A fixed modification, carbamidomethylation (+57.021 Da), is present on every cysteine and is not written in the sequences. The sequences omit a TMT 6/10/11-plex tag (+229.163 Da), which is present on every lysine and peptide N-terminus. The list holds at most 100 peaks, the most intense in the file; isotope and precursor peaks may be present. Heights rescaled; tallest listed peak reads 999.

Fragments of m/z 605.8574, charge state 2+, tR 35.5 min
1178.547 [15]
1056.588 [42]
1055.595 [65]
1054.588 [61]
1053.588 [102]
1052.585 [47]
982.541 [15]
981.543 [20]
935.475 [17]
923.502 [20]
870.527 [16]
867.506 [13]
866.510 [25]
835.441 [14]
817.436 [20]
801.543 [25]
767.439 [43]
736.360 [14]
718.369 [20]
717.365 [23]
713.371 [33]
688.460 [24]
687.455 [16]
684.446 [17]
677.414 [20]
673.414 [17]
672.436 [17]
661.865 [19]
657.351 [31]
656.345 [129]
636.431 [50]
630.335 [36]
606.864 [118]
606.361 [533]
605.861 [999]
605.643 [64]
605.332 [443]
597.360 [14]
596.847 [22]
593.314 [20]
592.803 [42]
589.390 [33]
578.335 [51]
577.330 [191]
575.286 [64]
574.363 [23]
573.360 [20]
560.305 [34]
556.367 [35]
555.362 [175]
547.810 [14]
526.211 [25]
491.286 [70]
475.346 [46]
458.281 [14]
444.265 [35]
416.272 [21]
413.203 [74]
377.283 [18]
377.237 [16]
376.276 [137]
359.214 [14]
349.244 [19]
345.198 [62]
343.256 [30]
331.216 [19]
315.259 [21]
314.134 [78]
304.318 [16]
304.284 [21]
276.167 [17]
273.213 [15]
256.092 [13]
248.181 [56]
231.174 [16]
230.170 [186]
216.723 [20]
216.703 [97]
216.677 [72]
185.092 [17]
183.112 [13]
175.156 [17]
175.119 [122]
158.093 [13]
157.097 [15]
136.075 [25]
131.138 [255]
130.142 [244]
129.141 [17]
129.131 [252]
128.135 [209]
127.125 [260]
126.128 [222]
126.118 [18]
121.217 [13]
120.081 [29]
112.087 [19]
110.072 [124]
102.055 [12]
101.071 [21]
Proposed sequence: DVPDGPLLR, 0.98
PTMs: only the fixed ones
Molecular formula: C51[13C]4H92N13[15N]O16
Share of listed intensity explained: 35%
Cleavages seen: 6 of 8
Protein: Breast cancer anti-estrogen resistance protein 1 (Bcar1, Q63767)
Taxon: Rattus norvegicus
Observed mass: 1209.700 Da
Order not shown by the fragments: P3-D4, P6-L7
Peak annotations: 175.119 is y(1), 555.362 is y(5), 767.439 is y(7), 866.510 is y(8), 345.198 is b(1), 444.265 is b(2), 656.345 is b(4), 713.371 is b(5), 923.502 is b(7), 158.093 is y(1)-NH3, 416.272 is a(2), 596.847 is precursor-H2O++, 112.087 is imm(R-NH3), 230.170 is intact tag, 126.118 is tag reporter, 126.128 is tag reporter, 127.125 is tag reporter, 128.135 is tag reporter, 129.131 is tag reporter, 129.141 is tag reporter, 130.142 is tag reporter, 131.138 is tag reporter, 231.174 is intact tag isotope, 556.367 is y(5) isotope, 657.351 is b(4) isotope, 867.506 is y(8) isotope

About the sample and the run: Origin (species): Rattus norvegicus. Sample conditions: material: adenohypophysis; multiplexed conditions: negative control and GnRH (gonadorelin) treated. Proteins were digested with trypsin. The instrument was Q Exactive HF, and the fragmentation method was HCD.